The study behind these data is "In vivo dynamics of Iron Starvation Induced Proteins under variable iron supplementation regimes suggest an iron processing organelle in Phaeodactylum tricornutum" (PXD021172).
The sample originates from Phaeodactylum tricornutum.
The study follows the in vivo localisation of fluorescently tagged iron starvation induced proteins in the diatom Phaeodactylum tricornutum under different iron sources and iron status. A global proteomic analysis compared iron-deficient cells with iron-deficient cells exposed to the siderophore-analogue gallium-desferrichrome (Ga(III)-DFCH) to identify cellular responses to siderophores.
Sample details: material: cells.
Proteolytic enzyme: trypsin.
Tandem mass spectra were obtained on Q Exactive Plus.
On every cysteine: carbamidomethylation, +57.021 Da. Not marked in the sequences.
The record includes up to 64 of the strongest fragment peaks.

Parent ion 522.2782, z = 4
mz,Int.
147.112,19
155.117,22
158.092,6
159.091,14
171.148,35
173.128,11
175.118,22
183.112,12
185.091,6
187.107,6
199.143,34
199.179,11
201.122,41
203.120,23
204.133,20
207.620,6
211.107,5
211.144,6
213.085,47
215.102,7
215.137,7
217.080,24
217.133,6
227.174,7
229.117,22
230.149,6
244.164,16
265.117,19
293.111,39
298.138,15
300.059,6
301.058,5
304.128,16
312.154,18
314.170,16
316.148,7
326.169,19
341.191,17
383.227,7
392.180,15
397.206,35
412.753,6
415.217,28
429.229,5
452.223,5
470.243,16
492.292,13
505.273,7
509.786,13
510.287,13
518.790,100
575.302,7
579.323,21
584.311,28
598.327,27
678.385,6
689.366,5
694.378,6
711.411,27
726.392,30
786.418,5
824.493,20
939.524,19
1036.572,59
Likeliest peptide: VVDTIYEVMPDILKEHGK, 99%
PTMs: none
Intensity explained: 74%
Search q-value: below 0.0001
Protein match: Citrate synthase (PHATRDRAFT_30145, B7G9P5)
Residues the ladder does not order: I5-V8, K14-E15
Fragment matches:
m/z 147.11: y1+
m/z 171.15: a2+
m/z 185.09: int PD-CO
m/z 187.11: y2-NH3+
m/z 199.14: b2+
m/z 199.18: int IL-CO
m/z 201.12: int EV-CO
m/z 204.13: y2+
m/z 211.11: int EV-H2O
m/z 213.09: int PD
m/z 215.10: int VD
m/z 215.14: int TI
m/z 217.08: int DT
m/z 227.17: int IL
m/z 229.12: int EV
m/z 265.12: int YE-CO
m/z 293.11: int YE
m/z 298.14: int VDT-H2O
m/z 314.17: b3+
m/z 316.15: int VDT
m/z 326.17: int PDI
m/z 341.19: y3+
m/z 392.18: int YEV
m/z 397.21: b4-H2O+
m/z 412.75: y7++
m/z 415.22: b4+
m/z 429.23: int VDTI
m/z 452.22: y4-H2O+
m/z 509.79: y9-H2O++
m/z 510.29: b5-H2O+
m/z 518.79: y9++
m/z 575.30: y10-H2O++
m/z 584.31: y10++
m/z 598.33: y5+
m/z 689.37: y12-H2O++
m/z 694.38: y6-NH3+
m/z 711.41: y6+
m/z 824.49: y7+
m/z 939.52: y8+
m/z 1036.57: y9+